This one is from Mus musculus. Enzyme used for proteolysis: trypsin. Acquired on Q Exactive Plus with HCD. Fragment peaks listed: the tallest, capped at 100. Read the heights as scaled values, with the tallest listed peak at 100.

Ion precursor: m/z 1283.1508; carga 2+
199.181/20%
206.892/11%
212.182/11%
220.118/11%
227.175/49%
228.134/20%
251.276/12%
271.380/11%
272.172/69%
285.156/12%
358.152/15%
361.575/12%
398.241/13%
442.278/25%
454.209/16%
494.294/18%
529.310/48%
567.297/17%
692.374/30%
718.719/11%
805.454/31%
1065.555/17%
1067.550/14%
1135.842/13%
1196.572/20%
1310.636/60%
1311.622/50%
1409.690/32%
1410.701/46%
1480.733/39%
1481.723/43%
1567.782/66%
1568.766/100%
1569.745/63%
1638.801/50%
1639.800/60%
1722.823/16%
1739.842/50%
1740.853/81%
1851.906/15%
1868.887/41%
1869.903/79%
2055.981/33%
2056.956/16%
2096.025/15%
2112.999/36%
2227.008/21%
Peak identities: 272.17 = y2, 442.28 = y4, 529.31 = y5, 692.37 = y6, 805.45 = y7, 1065.56 = y9, 1196.57 = y10, 1310.64 = y11, 1409.69 = y12, 1480.73 = y13, 1567.78 = y14, 1638.80 = y15, 1739.84 = y16, 1868.89 = y17, 227.18 = b2, 1722.82 = y16-NH3, 494.29 = b5-NH3, 1067.55 = b10-H2O, 199.18 = a2, 228.13 = LN internal, 285.16 = LNG internal, 358.15 = NGW internal, 398.24 = LLNG internal, 1410.70 = y12 isotope, 1481.72 = y13 isotope, 1639.80 = y15 isotope, 1740.85 = y16 isotope, 1869.90 = y17 isotope
Peptide: LLLNGWETASAVNMMELYSGLPR
Probability: 99%
Modified residues: none; Molecular formula: C114H181N29O34S2; Error: +4.0 ppm; Explained intensity: 69%; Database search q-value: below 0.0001; From protein: Leucine carboxyl methyltransferase 1 (Lcmt1, A2RTH5); Residues: 266-288; Protein's organism: Mus musculus; Precursor neutral mass: 2564.287 Da; Residues the ladder does not order: L3-W6, M15-E16, G20-L21, P22-R23